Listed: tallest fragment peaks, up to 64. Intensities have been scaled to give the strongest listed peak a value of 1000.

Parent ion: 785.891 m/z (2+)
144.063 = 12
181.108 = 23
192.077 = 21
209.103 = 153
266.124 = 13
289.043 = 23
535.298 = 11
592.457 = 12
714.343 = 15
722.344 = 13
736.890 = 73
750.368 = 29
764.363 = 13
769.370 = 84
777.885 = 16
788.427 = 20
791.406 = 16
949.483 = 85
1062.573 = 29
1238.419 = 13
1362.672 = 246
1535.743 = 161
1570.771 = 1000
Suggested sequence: AHGQDLGTAGSC(cam)LRK [strong, 90%]
Mods: carbamidomethylation on C12; Explained intensity: 77%; Bonds covered: 6 of 14; Taxon: Homo sapiens; Order taken from the database: Q4-D5, G7-T8, A9-K15
Peak identities:
m/z 791.41: y7
m/z 949.48: y9
m/z 1062.57: y10
m/z 1362.67: y13
m/z 750.37: y14++
m/z 209.10: b2
m/z 266.12: b3
m/z 181.11: a2
m/z 1570.77: prec

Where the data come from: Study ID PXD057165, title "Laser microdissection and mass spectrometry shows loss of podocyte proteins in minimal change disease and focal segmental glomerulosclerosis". Sample origin: Homo sapiens. Experimental condition: material: kidney glomeruli (laser-microdissected, FFPE biopsy); clinical group: primary focal segmental glomerulosclerosis. The peptides result from digestion with trypsin. Acquisition instrument: Q Exactive.